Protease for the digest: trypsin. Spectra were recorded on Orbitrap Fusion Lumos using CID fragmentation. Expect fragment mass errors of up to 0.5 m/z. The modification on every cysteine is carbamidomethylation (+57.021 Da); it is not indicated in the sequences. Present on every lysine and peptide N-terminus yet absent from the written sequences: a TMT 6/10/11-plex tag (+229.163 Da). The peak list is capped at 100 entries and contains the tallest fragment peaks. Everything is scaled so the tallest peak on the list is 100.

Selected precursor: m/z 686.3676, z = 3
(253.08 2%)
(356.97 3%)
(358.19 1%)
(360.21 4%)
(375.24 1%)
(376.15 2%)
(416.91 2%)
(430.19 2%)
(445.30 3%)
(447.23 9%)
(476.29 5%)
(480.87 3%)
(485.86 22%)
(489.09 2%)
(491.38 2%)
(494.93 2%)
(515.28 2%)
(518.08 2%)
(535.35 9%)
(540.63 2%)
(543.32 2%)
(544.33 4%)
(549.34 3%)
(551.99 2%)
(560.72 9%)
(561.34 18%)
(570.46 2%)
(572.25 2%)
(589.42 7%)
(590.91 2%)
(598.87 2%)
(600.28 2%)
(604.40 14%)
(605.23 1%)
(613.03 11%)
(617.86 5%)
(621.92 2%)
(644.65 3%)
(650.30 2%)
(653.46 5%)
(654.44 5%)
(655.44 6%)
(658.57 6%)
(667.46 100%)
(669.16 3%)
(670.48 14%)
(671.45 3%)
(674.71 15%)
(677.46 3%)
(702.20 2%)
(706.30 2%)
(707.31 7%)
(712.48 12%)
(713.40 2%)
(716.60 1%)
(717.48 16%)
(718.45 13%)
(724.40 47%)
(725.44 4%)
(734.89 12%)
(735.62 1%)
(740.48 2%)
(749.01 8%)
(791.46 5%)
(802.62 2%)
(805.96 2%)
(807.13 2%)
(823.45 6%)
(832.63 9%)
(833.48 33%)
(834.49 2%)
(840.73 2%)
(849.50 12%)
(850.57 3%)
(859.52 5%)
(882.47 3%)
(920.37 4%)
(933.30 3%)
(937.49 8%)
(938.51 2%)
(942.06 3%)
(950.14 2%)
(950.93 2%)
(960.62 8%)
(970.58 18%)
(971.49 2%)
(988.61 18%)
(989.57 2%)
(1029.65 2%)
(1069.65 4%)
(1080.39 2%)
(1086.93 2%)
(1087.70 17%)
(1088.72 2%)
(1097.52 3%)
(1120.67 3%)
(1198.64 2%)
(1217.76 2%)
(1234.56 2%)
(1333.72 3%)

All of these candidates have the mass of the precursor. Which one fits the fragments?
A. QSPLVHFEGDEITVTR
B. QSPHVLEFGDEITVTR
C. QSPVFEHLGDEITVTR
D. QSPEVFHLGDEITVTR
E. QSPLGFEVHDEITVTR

E fits best. Series b and y, matched ions: 17 for A, 15 for B, 16 for C, 18 for D and 27 for E.

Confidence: almost certain
Ion assignments: 445.30 (b2); 476.29 (y4); 485.86 (y8²⁺); 535.35 (y9²⁺ or b8-H2O²⁺); 544.33 (b8²⁺); 589.42 (y5); 613.03 (b9²⁺); 655.44 (b4); 670.48 (b10²⁺); 712.48 (b5); 713.40 (b5+i); 718.45 (y6); 734.89 (b11²⁺); 791.46 (b12²⁺); 807.13 (y14²⁺); 833.48 (y7); 834.49 (y7+i); 859.52 (b6); 942.06 (b15²⁺); 960.62 (a7); 970.58 (y8); 971.49 (y8+i); 988.61 (b7); 989.57 (b7+i); 1087.70 (b8); 1088.72 (b8+i); 1198.64 (y10)